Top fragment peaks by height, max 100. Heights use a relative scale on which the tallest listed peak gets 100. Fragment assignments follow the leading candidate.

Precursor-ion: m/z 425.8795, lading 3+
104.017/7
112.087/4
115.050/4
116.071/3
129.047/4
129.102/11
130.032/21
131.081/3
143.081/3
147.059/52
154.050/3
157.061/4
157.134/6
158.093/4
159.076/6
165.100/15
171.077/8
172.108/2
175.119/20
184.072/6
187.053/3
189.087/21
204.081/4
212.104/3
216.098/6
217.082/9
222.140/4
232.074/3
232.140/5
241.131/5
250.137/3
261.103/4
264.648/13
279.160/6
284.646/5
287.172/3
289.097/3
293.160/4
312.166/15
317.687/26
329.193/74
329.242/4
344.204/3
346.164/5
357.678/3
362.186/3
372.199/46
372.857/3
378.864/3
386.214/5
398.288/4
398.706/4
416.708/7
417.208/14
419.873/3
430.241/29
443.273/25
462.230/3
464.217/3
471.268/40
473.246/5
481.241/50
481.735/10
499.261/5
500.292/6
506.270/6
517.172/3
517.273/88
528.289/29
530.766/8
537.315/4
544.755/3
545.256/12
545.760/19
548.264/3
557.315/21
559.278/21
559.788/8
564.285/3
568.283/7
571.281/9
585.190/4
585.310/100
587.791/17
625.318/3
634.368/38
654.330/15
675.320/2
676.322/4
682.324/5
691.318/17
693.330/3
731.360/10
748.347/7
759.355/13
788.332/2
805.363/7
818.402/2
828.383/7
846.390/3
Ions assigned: 175.119 y1 +R, 232.140 y2 +G, 329.193 y3 +P, 165.100 y3^2, 430.241 y4 +T, 517.273 y5 +S, 691.318 y6 +C(+71.04), 346.164 y6^2, 748.347 y7 +G, 805.363 y8 +G, 158.093 b3^2 +RTG, 372.199 b4 +G, 471.268 b5 +V, 528.289 b6 +G, 264.648 b6^2, 585.310 b7 +G, 293.160 b7^2, 759.355 b8 +C(+71.04), 846.390 b9 +S, 312.166 y3-NH3, 499.261 y5-H2O, 250.137 y5-H2O^2, 788.332 y8-NH3, 241.131 b2-NH3, 568.283 b7-NH3, 284.646 b7-NH3^2, 828.383 b9-H2O, 344.204 a4, 443.273 a5, 500.292 a6, 557.315 a7, 731.360 a8, 419.873 p-H2O^3, 115.050 internal GG, 131.081 internal TG-CO, 159.076 internal TG, 171.077 internal ST-H2O, 189.087 internal ST, 204.081 internal GC(+71.04)-CO, 216.098 internal TGG, 232.074 internal GC(+71.04), 289.097 internal GGC(+71.04), 112.087 imm. R-NH3
Top hit: RTGGVGGC(+71.04)STPGR
ID confidence: high, 90%
Calculated mass: 1274.6150 Da | Mass error: +1.3 ppm | Share of listed intensity explained: 59% | Bond coverage: 10 of 12 | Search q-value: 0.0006 | Protein match: Large ribosomal subunit protein uL3 (rplC, B2UMU0) | Residues: 144-156 | Species: Akkermansia muciniphila | Residues the ladder does not order: R1-G3

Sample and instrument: The sample originates from Akkermansia muciniphila ATCC BAA-835. Sample conditions: strain: MucT (ATCC BAA-835); material: cells; medium: basal medium; treatment: vehicle control; time: 21 h. The protein sample was treated with trypsin for digestion. Instrument: Orbitrap Exploris 480, HCD.